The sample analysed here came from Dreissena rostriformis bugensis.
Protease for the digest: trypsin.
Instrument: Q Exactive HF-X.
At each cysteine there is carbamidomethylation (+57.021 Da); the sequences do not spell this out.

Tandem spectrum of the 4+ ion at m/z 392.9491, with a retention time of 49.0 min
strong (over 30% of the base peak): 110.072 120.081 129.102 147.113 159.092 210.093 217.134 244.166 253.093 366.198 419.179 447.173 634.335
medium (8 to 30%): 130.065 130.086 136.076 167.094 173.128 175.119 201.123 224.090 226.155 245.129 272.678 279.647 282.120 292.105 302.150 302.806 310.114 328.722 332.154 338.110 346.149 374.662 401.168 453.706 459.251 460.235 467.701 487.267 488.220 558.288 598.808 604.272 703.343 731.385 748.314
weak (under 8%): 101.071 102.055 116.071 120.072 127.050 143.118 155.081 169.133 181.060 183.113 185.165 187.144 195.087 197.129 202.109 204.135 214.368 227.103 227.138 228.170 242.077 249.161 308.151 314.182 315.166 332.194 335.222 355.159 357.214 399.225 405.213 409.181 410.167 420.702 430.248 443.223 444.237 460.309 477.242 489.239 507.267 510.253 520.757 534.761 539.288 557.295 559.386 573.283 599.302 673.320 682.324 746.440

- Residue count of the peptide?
  The peptide is 14 residues long.

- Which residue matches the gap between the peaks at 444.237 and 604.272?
  Between the peaks lies a gap of 160.035, matching cysteine (C) with carbamidomethylation, for which the residue mass is 160.031.

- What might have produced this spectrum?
  GSDIKDLHVCEAPK, 0.99

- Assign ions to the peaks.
  110.072 = imm. H | 244.166 = y2+ | 129.102 = y1-H2O+ | 147.113 = y1+ | 130.086 = y1-NH3+ | 226.155 = y2-H2O+ | 598.808 = y10++ | 703.343 = y6+ | 604.272 = y5+ | 534.761 = y9++ | 102.055 = imm. E | 127.050 = b2-H2O+ | 227.138 = y2-NH3+ | 420.702 = y7++ | 355.159 = b4-H2O+ | 444.237 = y4+ | 477.242 = y8++ | 242.077 = b3-H2O+ | 357.214 = internal-DIK

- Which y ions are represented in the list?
  y1, y2, y4, y5, y6, y7, y8, y9 and y10.

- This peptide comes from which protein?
  Uncharacterized protein (DPMN_170367, A0A9D4DW72, Dreissena polymorpha), residues 69 to 82.

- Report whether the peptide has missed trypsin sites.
  1 left uncut: after K5.

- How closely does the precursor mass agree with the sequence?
  A theoretical m/z of 392.9489 puts the error at +0.5 ppm.